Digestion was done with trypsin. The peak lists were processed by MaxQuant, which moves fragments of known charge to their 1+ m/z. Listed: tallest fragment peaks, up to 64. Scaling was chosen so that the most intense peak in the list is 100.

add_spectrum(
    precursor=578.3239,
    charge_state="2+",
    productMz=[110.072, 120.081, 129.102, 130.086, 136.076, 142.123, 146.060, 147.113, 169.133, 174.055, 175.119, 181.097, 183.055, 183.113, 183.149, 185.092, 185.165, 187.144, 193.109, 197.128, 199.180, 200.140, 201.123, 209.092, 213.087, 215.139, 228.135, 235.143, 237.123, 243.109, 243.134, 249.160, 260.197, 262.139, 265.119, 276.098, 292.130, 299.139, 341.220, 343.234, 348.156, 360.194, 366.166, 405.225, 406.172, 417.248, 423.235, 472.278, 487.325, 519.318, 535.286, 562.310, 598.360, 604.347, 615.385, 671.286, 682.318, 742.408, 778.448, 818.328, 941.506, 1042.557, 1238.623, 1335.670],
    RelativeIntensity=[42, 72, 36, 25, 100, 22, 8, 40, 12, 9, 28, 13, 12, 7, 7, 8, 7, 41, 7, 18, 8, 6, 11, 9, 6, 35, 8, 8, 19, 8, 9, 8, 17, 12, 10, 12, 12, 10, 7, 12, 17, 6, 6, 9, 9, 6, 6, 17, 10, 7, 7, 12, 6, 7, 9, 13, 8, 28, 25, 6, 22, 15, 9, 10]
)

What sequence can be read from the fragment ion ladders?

Since the precursor at m/z 578.3239 has charge 2+, its neutral mass is 1154.633 Da.

y ladder from the C-terminus, baseline water + proton = 19.018:
y1 147.113: +128.095 = K
y2 260.197: +113.084 = L/I
y4 487.325: +227.128 = possibly A + R, or L/I + N, or Q + V (order not shown)
y5 615.385: +128.060 = Q
y6 778.448: +163.063 = Y
y7 941.506: +163.058 = Y
y8 1042.557: +101.051 = T
Going from the last y ion to the whole peptide (MH+): 113.08 = L/I

Together the steps give LTYYQ[227.128]LK, with each open stretch written as its mass. Mass does not tell L from I, so L stands for either.

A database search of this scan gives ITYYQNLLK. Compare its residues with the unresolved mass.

227.128: NL, 227.127 by calculation
Calculated mass 1154.634 Da; observed 1154.633 Da.

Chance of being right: 0.99
Fragment matches:
| m/z | ion |
|---|---|
| 129.102 | y(1)-H2O |
| 130.086 | y(1)-NH3 |
| 136.076 | Y immonium |
| 147.113 | y(1) |
| 187.144 | a(2) |
| 197.128 | b(2)-H2O |
| 215.139 | b(2) |
| 260.197 | y(2) |
| 341.220 | internal NLL |
| 360.194 | b(3)-H2O |
| 406.172 | internal YQN |
| 487.325 | y(4) |
| 598.360 | y(5)-NH3 |
| 615.385 | y(5) |
| 778.448 | y(6) |
| 941.506 | y(7) |
| 1042.557 | y(8) |